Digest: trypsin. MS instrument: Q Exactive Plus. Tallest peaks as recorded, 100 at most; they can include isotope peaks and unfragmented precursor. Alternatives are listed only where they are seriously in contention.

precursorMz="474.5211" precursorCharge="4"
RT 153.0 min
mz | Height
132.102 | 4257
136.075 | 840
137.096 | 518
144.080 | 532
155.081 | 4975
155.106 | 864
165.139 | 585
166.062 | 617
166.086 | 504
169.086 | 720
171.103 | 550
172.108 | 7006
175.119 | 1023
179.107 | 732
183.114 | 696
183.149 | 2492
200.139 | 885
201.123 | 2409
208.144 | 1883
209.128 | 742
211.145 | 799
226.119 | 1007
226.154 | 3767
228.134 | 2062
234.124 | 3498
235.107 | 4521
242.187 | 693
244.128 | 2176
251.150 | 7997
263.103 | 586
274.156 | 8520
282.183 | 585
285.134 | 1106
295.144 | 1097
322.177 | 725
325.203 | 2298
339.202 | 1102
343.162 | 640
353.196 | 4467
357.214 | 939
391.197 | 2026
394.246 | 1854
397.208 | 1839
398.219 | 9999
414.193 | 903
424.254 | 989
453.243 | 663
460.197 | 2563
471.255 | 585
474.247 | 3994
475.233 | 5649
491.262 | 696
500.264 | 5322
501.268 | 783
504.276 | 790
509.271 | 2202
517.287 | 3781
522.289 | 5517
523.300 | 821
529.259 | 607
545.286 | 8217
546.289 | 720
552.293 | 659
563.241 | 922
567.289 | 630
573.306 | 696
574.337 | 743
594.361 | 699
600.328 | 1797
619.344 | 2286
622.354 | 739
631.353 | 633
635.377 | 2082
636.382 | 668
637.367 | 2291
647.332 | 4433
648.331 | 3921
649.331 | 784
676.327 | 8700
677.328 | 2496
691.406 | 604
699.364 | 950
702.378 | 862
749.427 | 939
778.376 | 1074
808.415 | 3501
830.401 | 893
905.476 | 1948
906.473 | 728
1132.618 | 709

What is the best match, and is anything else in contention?
KPPAKDPLADLNIKDFL
Conf.: secure, 98%

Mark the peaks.
mz,ion
132.10,y1
208.14,b2-H2O
209.13,b2-NH3
226.15,b2
394.25,b4
424.25,b8(2+)
504.28,y4-H2O
517.29,b10(2+)
522.29,y4
635.38,y5
636.38,y5 iso1
637.37,b6
749.43,y6

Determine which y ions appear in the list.
y1, y4, y5 and y6.

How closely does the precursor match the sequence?
Since the calculated m/z is 474.5214, the error works out to -0.6 ppm.